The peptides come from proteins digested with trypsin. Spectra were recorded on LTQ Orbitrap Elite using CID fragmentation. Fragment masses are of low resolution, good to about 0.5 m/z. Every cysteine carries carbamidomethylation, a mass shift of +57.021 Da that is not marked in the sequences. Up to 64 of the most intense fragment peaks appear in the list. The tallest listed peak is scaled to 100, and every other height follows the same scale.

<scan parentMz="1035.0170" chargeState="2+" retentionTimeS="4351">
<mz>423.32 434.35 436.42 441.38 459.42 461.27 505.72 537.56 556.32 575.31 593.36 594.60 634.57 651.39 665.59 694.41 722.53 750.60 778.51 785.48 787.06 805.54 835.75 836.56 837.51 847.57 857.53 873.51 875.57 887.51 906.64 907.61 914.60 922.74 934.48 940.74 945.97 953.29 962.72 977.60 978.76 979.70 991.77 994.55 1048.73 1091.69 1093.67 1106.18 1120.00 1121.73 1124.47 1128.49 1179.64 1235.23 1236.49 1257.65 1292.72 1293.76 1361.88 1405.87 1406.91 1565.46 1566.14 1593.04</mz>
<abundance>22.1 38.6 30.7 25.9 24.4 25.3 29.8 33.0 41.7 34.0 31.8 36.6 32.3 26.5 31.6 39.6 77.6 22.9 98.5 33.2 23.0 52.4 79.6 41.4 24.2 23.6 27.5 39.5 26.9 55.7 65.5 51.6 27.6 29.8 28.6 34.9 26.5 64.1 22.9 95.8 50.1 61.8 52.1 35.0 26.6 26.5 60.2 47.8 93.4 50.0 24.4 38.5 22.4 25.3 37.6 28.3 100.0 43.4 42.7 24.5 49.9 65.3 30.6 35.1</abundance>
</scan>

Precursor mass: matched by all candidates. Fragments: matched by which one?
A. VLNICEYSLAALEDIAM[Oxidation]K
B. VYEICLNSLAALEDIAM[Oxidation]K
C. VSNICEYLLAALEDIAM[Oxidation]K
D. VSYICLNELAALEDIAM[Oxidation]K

B (VYEICLNSLAALEDIAM[Oxidation]K). Per candidate, the matched b and y ions number 6 for A, 9 for B, 6 for C and 6 for D.

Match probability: 0.99
Marked peaks: y5 (593.36), b5 (665.59), y6 (722.53), a6 (750.60), b6 (778.51), b7-17 (875.57), y8 (906.64), b8-17 (962.72), y9 (977.60), y9+i (978.76), b8 (979.70)